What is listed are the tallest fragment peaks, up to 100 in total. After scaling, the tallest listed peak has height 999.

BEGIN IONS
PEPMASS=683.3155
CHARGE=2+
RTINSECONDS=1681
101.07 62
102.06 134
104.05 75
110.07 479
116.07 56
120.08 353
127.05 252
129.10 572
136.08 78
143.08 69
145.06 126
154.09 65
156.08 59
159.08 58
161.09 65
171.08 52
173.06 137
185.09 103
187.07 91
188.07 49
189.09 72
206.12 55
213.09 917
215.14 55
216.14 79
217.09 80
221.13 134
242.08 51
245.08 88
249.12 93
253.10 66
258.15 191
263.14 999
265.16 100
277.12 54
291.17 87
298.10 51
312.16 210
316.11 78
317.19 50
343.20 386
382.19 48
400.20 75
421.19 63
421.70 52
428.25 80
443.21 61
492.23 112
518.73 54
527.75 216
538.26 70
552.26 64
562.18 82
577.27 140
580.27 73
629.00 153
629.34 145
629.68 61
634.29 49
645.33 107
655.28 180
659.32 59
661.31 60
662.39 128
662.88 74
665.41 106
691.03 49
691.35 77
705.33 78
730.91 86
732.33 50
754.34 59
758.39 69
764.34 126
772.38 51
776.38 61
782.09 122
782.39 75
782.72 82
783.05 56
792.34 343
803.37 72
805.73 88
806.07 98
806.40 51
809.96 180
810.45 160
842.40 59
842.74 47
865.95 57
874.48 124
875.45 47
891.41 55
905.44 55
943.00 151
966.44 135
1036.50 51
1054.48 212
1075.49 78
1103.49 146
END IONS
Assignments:
imm(H): 110.07
imm(F): 120.08
imm(Y): 136.08
a2: 185.09
b2: 213.09
y2: 263.14
b3: 312.16
y3-H2O: 382.19
y3: 400.20
int. PDHA: 421.19
y7++: 421.70
int. HAAY: 443.21
y9++: 527.75
y10++: 577.27
y5: 634.29
int. PDHAAY: 655.28
b7: 732.33
b8: 803.37
y7: 842.40
y9: 1054.48
b10: 1103.49
Candidate: PDVPDHAAYHPF, probability 99%
Mods: none
Chemical formula: C64H84N16O18
Calculated monoisotopic mass: 1364.6149 Da
Precursor error: +1.1 ppm
Intensity explained: 37%
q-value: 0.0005
Taxon: Homo sapiens
Measured neutral mass: 1364.616 Da
Order not fixed by the main ion series: P1-D2, P4-D5, H6-A7, P11-F12

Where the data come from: The specimen is from Homo sapiens. Sample details: material: blood serum; clinical group: healthy; extract: endogenous peptides (below 10 kDa ultrafiltrate, C18 desalted). Enzyme: none (no digestion step). The data come from Q Exactive HF.